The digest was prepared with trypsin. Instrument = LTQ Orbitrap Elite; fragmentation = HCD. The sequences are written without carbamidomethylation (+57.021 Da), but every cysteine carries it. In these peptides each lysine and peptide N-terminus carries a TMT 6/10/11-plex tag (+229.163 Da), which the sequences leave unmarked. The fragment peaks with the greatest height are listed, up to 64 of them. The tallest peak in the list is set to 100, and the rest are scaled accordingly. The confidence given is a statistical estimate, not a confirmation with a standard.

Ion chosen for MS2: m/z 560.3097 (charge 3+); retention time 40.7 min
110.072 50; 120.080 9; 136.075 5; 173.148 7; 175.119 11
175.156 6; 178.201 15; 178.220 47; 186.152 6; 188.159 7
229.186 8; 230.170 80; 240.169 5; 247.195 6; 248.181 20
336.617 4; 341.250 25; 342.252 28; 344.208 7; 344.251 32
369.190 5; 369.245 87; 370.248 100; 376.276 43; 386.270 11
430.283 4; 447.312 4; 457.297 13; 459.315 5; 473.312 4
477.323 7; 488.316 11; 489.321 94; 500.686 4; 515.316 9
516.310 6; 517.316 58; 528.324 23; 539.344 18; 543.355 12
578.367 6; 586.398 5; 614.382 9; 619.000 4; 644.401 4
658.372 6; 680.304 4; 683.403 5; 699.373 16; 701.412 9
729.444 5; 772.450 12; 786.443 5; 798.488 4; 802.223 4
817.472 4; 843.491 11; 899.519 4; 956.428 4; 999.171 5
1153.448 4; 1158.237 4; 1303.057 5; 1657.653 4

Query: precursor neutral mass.
1677.907 Da [(m/z − 1.00728) × 3].

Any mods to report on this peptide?
Nope.

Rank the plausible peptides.
- WVVSAAHCYK [99%]

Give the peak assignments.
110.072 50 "imm. H"; 120.080 9 "?"; 136.075 5 "imm. Y"; 173.148 7 "?"; 175.119 11 "?"
175.156 6 "?"; 178.201 15 "?"; 178.220 47 "?"; 186.152 6 "?"; 188.159 7 "?"
229.186 8 "?"; 230.170 80 "cleaved tag"; 240.169 5 "?"; 247.195 6 "?"; 248.181 20 "?"
336.617 4 "?"; 341.250 25 "?"; 342.252 28 "?"; 344.208 7 "?"; 344.251 32 "?"
369.190 5 "?"; 369.245 87 "?"; 370.248 100 "?"; 376.276 43 "y1"; 386.270 11 "?"
430.283 4 "?"; 447.312 4 "?"; 457.297 13 "?"; 459.315 5 "?"; 473.312 4 "?"
477.323 7 "?"; 488.316 11 "?"; 489.321 94 "?"; 500.686 4 "?"; 515.316 9 "b2"
516.310 6 "?"; 517.316 58 "?"; 528.324 23 "?"; 539.344 18 "y2"; 543.355 12 "?"
578.367 6 "?"; 586.398 5 "a3"; 614.382 9 "b3"; 619.000 4 "?"; 644.401 4 "?"
658.372 6 "?"; 680.304 4 "?"; 683.403 5 "b4-H2O"; 699.373 16 "y3"; 701.412 9 "b4"
729.444 5 "?"; 772.450 12 "b5"; 786.443 5 "?"; 798.488 4 "?"; 802.223 4 "?"
817.472 4 "?"; 843.491 11 "b6"; 899.519 4 "?"; 956.428 4 "?"; 999.171 5 "?"
1153.448 4 "?"; 1158.237 4 "?"; 1303.057 5 "?"; 1657.653 4 "?"

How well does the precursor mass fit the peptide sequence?
The theoretical m/z is 560.3095, which gives an error of +0.4 ppm.